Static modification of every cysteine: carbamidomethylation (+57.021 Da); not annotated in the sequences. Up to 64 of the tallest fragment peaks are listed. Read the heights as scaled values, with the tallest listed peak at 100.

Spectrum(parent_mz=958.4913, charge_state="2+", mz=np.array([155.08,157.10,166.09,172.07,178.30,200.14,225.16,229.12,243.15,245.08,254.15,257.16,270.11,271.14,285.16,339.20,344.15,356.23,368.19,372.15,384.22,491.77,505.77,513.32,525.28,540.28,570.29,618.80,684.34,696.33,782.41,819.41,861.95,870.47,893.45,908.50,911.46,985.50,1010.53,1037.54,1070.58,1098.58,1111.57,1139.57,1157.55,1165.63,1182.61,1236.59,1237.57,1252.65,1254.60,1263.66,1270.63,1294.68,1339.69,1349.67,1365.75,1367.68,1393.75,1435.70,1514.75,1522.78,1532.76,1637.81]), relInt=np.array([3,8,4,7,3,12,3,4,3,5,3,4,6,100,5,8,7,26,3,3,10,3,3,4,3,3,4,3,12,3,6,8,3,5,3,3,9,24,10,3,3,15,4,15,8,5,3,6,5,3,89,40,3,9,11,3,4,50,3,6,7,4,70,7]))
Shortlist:
* VGNLPGDVREKEVEDIF (confidence 99%)
Modified residues: none
Elemental formula: C84H134N22O29
Precursor error: -0.3 ppm
Bond coverage: 13 of 16
Protein: Probable splicing factor, arginine/serine-rich 3 (rsp-3, Q9NEW6)
Taxon: Caenorhabditis elegans
Neutral mass: 1914.968 Da
Order not fixed by the main ion series: V1-G2, G6-D7, V8-R9
Peak annotations: 155.08 [internal PG] | 157.10 [b2+] | 166.09 [y1+] | 172.07 [internal GN] | 229.12 [internal EV] | 243.15 [a3+] | 245.08 [internal ED] | 270.11 [internal PGD] | 271.14 [b3+] | 285.16 [internal GNL] | 344.15 [internal VED] | 356.23 [a4+] | 384.22 [b4+] | 513.32 [internal VREK] | 525.28 [internal PGDVR] | 819.41 [b15++] | 908.50 [b9+] | 1037.54 [b10+] | 1165.63 [b11+] | 1263.66 [y10+] | 1294.68 [b12+] | 1365.75 [a13+] | 1393.75 [b13+] | 1435.70 [y12+] | 1514.75 [y13-H2O+] | 1522.78 [b14+] | 1532.76 [y13+] | 1637.81 [b15+]

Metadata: The sample analysed here came from Caenorhabditis elegans. Sample details: strain: syp-4::ha(ie29); gfp::cosa-1(meIs8); genotype: HA-tagged SYP-4, GFP-tagged COSA-1; material: meiotic nuclei from germline; time: young adult (48 hours after L1); medium: peptone-enriched nematode growth medium with E. coli OP50; treatment: bait: anti-HA antibody (SYP-4::HA); extract: anti-HA immunoprecipitation, in-gel digestion. The proteins were cleaved with chymotrypsin.